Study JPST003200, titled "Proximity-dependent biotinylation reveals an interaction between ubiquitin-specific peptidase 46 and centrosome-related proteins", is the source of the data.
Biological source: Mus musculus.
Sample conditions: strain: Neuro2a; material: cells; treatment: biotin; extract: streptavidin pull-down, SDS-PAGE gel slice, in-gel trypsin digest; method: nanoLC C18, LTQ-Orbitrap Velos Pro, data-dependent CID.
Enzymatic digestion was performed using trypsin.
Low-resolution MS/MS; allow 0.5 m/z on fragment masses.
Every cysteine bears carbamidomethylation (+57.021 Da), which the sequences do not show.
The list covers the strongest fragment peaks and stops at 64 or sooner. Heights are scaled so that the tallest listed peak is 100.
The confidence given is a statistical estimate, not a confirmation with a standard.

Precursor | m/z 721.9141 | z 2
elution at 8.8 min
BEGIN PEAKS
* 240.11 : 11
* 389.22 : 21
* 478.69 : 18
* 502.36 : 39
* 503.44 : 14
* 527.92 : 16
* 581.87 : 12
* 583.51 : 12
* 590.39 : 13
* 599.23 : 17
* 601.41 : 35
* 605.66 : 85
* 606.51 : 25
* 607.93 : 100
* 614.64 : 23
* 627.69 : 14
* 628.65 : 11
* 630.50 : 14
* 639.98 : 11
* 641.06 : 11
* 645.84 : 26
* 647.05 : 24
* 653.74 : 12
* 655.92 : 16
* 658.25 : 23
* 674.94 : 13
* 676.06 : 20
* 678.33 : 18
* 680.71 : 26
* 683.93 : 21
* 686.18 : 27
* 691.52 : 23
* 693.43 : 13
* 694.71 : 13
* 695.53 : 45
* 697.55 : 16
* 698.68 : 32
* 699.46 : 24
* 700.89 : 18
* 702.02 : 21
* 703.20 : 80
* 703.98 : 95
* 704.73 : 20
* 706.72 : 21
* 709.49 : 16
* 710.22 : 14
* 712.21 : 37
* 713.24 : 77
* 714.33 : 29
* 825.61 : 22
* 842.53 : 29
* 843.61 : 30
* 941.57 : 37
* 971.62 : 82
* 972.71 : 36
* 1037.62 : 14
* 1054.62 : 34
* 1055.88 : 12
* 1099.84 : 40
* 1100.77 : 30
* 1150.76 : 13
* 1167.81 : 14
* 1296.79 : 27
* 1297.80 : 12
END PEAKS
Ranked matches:
1. SQQKEQLVLLEK (99%)
Mods: none
Calculated monoisotopic mass: 1441.8140 Da
Bonds covered: 8 of 11
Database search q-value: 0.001
From protein: HAUS augmin-like complex subunit 4 (Haus4, Q8BFT2)
Taxon: Mus musculus
Order not fixed by the main ion series: S1-Q2, E5-L7
Peak assignments: y8 (971.62) | precursor-H2O 2+ (713.24) | y9 (1099.84) | y4 (502.36) | b8 (941.57) | y8 M+1 (972.71) | y5 (601.41) | b9 (1054.62) | y9 M+1 (1100.77) | y7 or b7 (842.53) | b11 (1296.79) | y10 2+ (614.64) | y3 (389.22) | b10 (1167.81) | y4 M+1 (503.44) | b9-NH3 (1037.62) | b10-NH3 (1150.76) | b11 M+1 (1297.80)